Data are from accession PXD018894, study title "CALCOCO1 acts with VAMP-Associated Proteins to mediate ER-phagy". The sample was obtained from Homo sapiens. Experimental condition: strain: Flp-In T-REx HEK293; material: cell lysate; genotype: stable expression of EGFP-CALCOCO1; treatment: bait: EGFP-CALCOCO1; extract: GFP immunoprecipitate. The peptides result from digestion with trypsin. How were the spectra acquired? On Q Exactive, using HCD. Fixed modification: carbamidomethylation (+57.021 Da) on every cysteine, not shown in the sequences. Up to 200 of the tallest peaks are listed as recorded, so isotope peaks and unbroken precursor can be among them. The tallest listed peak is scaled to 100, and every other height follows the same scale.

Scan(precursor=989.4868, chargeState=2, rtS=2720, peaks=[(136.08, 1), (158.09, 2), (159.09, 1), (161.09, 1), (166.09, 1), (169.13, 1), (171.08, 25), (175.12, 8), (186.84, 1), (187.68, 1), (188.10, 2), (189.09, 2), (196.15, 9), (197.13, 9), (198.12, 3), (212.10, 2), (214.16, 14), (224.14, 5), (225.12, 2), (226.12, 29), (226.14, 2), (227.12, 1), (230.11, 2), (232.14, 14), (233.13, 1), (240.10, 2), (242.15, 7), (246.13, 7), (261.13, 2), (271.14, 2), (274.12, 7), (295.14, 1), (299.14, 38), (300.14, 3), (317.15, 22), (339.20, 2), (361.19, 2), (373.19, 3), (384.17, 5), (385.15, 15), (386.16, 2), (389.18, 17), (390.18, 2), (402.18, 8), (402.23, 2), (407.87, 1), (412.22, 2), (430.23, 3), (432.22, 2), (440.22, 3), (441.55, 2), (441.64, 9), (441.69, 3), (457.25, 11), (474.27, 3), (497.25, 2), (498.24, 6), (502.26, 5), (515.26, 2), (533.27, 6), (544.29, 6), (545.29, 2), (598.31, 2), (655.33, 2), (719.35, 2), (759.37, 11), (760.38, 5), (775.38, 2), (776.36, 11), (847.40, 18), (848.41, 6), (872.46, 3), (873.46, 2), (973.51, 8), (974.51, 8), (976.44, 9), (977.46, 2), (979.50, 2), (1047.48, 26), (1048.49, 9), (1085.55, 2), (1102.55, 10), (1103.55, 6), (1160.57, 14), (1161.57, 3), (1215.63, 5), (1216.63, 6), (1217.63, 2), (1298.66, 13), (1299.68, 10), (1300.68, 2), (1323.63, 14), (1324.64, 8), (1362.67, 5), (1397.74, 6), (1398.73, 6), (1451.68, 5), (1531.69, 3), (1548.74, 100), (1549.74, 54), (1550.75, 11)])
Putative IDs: {"STQIPQYLAEAGWTAEGR": 0.99}
PTMs: none | Molecular formula: C87H132N24O29 | Calculated monoisotopic mass: 1976.9592 Da | Intensity explained: 65% | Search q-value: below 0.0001 | Neutral mass: 1976.959 Da
Identified fragments: 136.08 [immonium Y] | 158.09 [y1-17] | 159.09 [immonium W] | 161.09 [a2] | 171.08 [b2-18] | 175.12 [y1] | 189.09 [b2] | 198.12 [internal PQ-28] | 212.10 [internal TQ-18] | 214.16 [internal QI-28] | 226.12 [internal PQ] | 227.12 [internal PQ M+1] | 230.11 [internal TQ] | 232.14 [y2] | 242.15 [internal QI] | 299.14 [b3-18] | 300.14 [b3-18 M+1] | 317.15 [b3] | 339.20 [internal QIP] | 389.18 [internal PQY] | 390.18 [internal PQY M+1] | 402.23 [a4] | 412.22 [b4-18] | 430.23 [b4] | 432.22 [y4] | 515.26 [y5-18] | 533.27 [y5] | 719.35 [y6] | 776.36 [y7] | 847.40 [y8] | 848.41 [y8 M+1] | 976.44 [y9] | 1047.48 [y10] | 1048.49 [y10 M+1] | 1160.57 [y11] | 1161.57 [y11 M+1] | 1323.63 [y12] | 1324.64 [y12 M+1] | 1451.68 [y13] | 1548.74 [y14] | 1549.74 [y14 M+1] | 1550.75 [y14 M+2]